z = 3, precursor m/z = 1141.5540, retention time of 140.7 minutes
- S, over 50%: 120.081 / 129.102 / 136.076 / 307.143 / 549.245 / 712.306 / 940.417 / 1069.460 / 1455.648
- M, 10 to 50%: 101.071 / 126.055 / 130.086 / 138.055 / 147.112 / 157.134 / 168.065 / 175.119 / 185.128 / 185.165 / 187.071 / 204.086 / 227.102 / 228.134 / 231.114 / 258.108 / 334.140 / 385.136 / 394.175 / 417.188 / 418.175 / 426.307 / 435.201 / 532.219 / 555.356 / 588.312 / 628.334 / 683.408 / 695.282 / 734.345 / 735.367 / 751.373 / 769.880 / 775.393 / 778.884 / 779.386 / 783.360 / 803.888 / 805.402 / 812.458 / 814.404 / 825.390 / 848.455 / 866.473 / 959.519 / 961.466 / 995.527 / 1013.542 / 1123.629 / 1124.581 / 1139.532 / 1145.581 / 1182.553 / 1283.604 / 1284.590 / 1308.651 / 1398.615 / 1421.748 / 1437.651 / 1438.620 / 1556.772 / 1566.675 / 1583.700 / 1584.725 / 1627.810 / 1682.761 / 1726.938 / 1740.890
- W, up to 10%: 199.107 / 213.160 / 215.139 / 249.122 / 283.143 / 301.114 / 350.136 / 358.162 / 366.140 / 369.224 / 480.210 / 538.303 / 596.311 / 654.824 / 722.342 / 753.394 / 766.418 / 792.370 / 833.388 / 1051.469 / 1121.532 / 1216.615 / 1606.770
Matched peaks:
101.071,Imm-Q
120.081,Imm-F
129.102,y1-H2O
130.086,y1-NH3
136.076,Imm-Y
147.112,y1
157.134,a2
185.128,b2
185.165,internal IV-CO
187.071,internal GE
213.160,internal IV
215.139,internal TL
228.134,internal VQ
231.114,internal FT-H2O
249.122,internal FT
258.108,internal EQ
301.114,internal QGD
307.143,y2
334.140,internal EFG
350.136,internal GEY
358.162,internal LED
417.188,y3-H2O
418.175,y3-NH3
426.307,b4
435.201,y3
532.219,y4-NH3
549.245,y4
555.356,b5
654.824,b11++
683.408,b6
695.282,y5-NH3
712.306,y5
769.880,b13-H2O++
778.884,b13++
779.386,b13++ isotope
783.360,y13-H2O++
805.402,b14-H2O++
812.458,b7
814.404,b14++
825.390,y6
833.388,y14-NH3++
940.417,y7
959.519,b8
1069.460,y8
1139.532,y19++
1145.581,b10
1182.553,y9
1283.604,y10
1308.651,b11
1398.615,y11
1437.651,y12-H2O
1438.620,y12-NH3
1455.648,y12
1556.772,b13
1566.675,y13-NH3
1583.700,y13
1627.810,b14
1682.761,y14
1740.890,b15
Best match: AIKLEQEFGEYFTAIVQGDTLEDIYNQC[Carbamidomethyl]K (confidence 99%)
Calculated monoisotopic mass: 3421.6388 Da | Error: +0.4 ppm | Explained intensity: 74% | Bonds covered: 24 of 28 | Protein's organism: Mus musculus | Residues the ladder does not order: A1-I2, K3-L4, G9-E10, F12-T13

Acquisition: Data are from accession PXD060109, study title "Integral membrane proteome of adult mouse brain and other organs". The biological source of the sample is Mus musculus. Sample details: genotype: wild type; material: forebrain; extract: integral membrane fraction (carbonate-extracted); time: adult. Peptides were generated by digestion with trypsin.